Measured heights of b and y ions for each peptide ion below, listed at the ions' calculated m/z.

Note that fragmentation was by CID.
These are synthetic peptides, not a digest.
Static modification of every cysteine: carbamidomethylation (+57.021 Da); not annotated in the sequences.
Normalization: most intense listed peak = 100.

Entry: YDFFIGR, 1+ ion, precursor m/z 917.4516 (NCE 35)
639.361 (100) y5 | 426.166 (3) b3 | 573.234 (2) b4 | 492.293 (1) y4

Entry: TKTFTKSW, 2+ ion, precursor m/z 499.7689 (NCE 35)
769.388 (100) y6 | 230.150 (49) b2 | 668.340 (32) y5 | 478.266 (17) b4 | 707.409 (16) b6 | 292.129 (13) y2 | 521.272 (10) y4 | 205.097 (9) y1 | 331.198 (9) b3 | 794.441 (8) b7
420.224 (7) y3 | 449.245 (7) y7++ | 397.724 (4) b7++ | 579.314 (4) b5 | 239.637 (2) b4++

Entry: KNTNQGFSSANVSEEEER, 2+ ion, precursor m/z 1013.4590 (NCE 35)
778.321 (100) y6 | 991.433 (52) y8 | 877.416 (36) b8 | 562.247 (24) y4 | 949.412 (17) y17++ | 691.289 (13) y5 | 790.384 (12) b7 | 433.204 (11) y3 | 304.162 (9) y2 | 964.448 (7) b9
586.294 (6) b5 | 458.236 (3) b4 | 643.316 (3) b6 | 692.305 (3) y12++ | 841.866 (3) y15++ | 344.193 (2) b3 | 624.802 (1) b12++ | 797.361 (1) b15++

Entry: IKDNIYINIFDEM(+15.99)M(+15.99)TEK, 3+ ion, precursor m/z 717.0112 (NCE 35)
1062.412 (100) y8 | 915.343 (89) y7 | 531.710 (61) y8++ | 1001.960 (46) b16++ | 974.531 (45) b8 | 544.311 (40) b9++ | 1087.615 (37) b9 | 675.359 (32) b11++ | 783.347 (30) y12++ | 617.845 (28) b10++
800.316 (27) y6 | 860.488 (27) b7 | 645.273 (24) y10++ | 584.340 (23) b5 | 588.252 (20) y9++ | 487.769 (19) b8++ | 671.274 (17) y5 | 747.404 (17) b6 | 701.815 (15) y11++ | 524.238 (12) y4
937.439 (11) b15++ | 458.175 (9) y7++ | 471.256 (9) b4 | 813.398 (9) b13++ | 377.203 (7) y3 | 1175.496 (7) y9 | 739.880 (6) b12++ | 1234.683 (5) b10 | 1289.539 (5) y10 | 886.915 (4) b14++
954.424 (4) y15++ | 430.747 (3) b7++ | 276.155 (2) y2 | 400.662 (2) y6++ | 839.889 (2) y13++ | 1349.710 (2) b11 | 242.186 (1) b2 | 896.910 (1) y14++